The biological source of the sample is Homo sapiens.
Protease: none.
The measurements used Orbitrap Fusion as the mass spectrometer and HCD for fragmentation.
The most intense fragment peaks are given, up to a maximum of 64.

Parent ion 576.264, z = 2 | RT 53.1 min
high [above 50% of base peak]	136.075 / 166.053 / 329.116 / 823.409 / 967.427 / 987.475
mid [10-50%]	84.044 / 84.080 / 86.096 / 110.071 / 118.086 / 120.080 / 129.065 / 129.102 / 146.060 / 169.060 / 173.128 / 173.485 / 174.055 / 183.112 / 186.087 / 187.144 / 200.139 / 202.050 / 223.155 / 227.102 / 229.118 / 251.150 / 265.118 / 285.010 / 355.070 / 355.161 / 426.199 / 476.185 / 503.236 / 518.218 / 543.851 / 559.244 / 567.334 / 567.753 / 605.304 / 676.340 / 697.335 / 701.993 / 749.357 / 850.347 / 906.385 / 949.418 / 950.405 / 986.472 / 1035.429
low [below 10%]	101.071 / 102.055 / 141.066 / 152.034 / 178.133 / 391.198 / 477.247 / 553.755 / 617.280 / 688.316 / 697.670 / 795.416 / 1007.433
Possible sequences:
* HLPEQAFYM[Oxidation] (prob. 99%)
Calculated mass: 1150.5117 Da; Share of listed intensity explained: 52%; Bonds covered: 6 of 8; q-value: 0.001; From protein: ATP synthase F(1) complex subunit beta, mitochondrial (ATP5F1B, P06576); Residues: 501-509; Protein's organism: Homo sapiens; Measured neutral mass: 1150.513 Da; Order taken from the database: H1-L2, P3-E4
Annotated peaks: E-H2O immonium 84.044; L/I immonium 86.096; Q immonium 101.071; E immonium 102.055; H immonium 110.071; F immonium 120.080; Y immonium 136.075; y1 166.053; a2 223.155; internal PE 227.102; b2 251.150; y2-CH4SO 265.118; y2 329.116; internal PEQ 355.161; internal PEQA 426.199; y3 476.185; b4 477.247; p-NH3^2+ 567.753; b5 605.304; b6 676.340; a7 795.416; b7 823.409; b8 986.472; b8 13C 987.475